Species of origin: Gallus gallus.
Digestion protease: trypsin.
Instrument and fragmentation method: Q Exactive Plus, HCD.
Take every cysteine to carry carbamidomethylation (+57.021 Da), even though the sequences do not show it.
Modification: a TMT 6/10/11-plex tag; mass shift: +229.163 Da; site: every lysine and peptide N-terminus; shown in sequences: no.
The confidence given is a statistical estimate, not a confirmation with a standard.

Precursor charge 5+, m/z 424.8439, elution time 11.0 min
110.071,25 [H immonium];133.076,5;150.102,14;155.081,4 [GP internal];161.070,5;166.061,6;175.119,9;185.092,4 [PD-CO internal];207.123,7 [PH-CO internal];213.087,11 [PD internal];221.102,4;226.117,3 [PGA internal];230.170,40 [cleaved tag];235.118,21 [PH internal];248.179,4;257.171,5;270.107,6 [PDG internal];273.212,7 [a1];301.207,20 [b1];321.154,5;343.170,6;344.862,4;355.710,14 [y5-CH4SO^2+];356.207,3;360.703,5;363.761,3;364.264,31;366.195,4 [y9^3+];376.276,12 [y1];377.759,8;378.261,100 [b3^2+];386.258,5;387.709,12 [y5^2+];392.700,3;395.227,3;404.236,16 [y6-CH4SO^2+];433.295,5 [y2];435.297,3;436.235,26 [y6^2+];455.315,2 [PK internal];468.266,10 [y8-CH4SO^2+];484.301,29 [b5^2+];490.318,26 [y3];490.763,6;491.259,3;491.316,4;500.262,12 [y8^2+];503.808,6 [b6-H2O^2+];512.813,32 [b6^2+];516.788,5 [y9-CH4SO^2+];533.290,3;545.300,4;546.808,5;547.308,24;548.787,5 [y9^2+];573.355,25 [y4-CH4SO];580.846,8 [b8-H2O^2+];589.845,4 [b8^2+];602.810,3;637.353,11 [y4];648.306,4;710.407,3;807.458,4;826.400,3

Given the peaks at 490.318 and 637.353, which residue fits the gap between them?
Gap 147.035: methionine (M) with oxidation, residue mass 147.035.

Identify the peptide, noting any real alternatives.
APKPDGPGAPHM[+15.9949]GGK
Reliability: confident
Close rivals: nothing close

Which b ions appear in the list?
b1, b3, b5, b6 and b8.